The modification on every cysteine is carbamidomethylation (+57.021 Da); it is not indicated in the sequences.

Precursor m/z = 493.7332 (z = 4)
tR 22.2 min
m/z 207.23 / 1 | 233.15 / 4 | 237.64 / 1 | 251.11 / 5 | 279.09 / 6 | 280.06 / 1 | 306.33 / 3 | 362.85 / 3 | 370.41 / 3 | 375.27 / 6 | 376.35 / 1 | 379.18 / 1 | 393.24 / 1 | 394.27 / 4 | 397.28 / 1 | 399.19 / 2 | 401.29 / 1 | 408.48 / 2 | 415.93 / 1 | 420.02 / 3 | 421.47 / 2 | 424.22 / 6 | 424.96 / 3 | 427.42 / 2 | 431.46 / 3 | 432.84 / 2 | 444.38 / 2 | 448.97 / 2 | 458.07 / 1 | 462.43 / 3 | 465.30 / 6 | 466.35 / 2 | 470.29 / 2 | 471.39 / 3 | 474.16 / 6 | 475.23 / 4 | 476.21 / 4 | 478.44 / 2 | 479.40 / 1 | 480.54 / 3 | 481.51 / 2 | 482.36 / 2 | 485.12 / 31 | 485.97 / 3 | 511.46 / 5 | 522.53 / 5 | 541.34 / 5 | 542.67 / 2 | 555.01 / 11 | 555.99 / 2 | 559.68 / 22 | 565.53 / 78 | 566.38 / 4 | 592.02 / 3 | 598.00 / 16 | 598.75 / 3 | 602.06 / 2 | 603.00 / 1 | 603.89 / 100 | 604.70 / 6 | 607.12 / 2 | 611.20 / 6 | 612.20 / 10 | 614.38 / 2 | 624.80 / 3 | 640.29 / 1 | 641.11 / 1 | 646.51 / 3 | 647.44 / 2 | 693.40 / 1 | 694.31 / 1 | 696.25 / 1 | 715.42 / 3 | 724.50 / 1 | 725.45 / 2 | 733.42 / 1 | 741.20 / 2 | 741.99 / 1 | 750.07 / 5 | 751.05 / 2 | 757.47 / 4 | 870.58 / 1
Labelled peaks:
b_2: 279.09
y_4: 474.16
b_8++: 476.21
y_9++: 555.01
y_14-NH3+++ or y_14-H2O+++: 559.68
y_14+++: 565.53
y_15-NH3+++ or y_15-H2O+++: 598.00
y_15+++: 603.89
y_5: 611.20
y_10++: 612.20
b_10++: 624.80
Ranking:
1. YDEREGNSCHIHVSLR: 99%
Molecular formula: C81H126N28O28S; Monoisotopic mass: 1970.9017 Da; Mass error: +1.0 ppm; Backbone bonds with an ion: 8 of 15; Protein match: Glutamine synthetase (glnA4, A0A045IFV7); Residues: 256-271; Precursor neutral mass: 1970.904 Da

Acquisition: Species: Mycobacterium tuberculosis variant bovis BCG. Sample details: strain: BCG; material: membrane vesicles; extract: SDS-PAGE in-gel tryptic digest. The sample was digested using trypsin. Run on LTQ Orbitrap Velos Pro. Expect fragment mass errors of up to 0.5 m/z.